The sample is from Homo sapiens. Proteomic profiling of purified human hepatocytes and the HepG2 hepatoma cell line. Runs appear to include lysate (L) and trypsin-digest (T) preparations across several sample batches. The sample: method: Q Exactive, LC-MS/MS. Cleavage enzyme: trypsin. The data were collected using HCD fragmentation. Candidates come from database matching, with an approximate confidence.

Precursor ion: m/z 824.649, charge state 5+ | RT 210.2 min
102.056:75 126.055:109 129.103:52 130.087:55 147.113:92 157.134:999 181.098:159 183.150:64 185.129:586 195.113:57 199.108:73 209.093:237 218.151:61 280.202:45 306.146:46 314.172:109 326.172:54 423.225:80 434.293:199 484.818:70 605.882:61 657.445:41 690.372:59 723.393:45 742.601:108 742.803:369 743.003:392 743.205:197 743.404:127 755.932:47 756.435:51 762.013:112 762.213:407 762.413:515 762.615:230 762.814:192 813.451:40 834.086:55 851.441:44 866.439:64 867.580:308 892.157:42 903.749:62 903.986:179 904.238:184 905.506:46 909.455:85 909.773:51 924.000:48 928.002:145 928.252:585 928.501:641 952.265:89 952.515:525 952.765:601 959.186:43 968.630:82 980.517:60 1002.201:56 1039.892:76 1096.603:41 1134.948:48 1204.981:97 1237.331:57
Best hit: AIEPPPLDAVIEAEHTLRELDALDANDELTPLGRILAK
Match probability: 0.90
Formula: C182H300N48O60
Calculated mass: 4118.1899 Da
Explained intensity: 42%
Backbone bonds with an ion: 12 of 37
Organism: Homo sapiens
Order not fixed by the main ion series: A1-I2, P4-E14, H15-D21, A22-L23, A25-D27, E28-L29, P31-L32, G33-L36
Peak identities: {"102.056": "immonium E", "129.103": "y1-H2O", "130.087": "y1-NH3", "147.113": "y1", "157.134": "a2", "185.129": "b2", "218.151": "y2", "314.172": "b3", "326.172": "PLD internal", "423.225": "PPLD internal", "434.293": "y8^2+", "484.818": "y9^2+", "605.882": "y11^2+", "657.445": "y6", "755.932": "y14^2+", "756.435": "y14^2+ 13C", "762.013": "y35^5+", "762.213": "y35^5+ 13C", "762.413": "y35^5+ 13C2", "762.615": "y35^5+ 13C3", "813.451": "y15^2+", "867.580": "y8", "892.157": "y24^3+", "905.506": "y17^2+", "968.630": "y9"}